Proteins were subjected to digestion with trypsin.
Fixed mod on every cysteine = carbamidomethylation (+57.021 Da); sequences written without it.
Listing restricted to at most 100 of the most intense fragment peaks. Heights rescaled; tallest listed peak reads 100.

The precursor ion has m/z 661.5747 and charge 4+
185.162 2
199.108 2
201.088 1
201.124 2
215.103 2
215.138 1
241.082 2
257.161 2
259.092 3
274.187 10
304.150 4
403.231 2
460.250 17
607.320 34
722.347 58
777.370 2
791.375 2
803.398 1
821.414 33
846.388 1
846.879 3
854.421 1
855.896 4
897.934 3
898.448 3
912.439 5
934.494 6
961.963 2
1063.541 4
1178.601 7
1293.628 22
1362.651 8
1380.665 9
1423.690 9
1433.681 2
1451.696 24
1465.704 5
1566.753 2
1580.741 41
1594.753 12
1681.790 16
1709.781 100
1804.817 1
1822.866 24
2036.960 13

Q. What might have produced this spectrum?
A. DIRGPGRPGGSQDSAEELVDFGEVR (confidence 99%)

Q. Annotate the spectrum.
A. y2 = 274.187, y3 = 403.231, y4 = 460.250, y5 = 607.320, y6 = 722.347, y7 = 821.414, y8 = 934.494, y9 = 1063.541, b12 = 1178.601, b13 = 1293.628, b14 = 1380.665, b15 = 1451.696, b16 = 1580.741, b17 = 1709.781, b18 = 1822.866, b20 = 2036.960, y2-NH3 = 257.161, y7-H2O = 803.398, b14-H2O = 1362.651, b15-H2O = 1433.681, b17-H2O++ = 846.388, b17-NH3++ = 846.879, a2 = 201.124, a17 = 1681.790, int AE = 201.088, int VD = 215.103, int EE-H2O = 241.082, int EE = 259.092

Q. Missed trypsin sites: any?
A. 1, after R3.

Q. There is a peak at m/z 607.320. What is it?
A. Identity of m/z 607.320: y5 - the last 5 residues (FGEVR), charge 1+.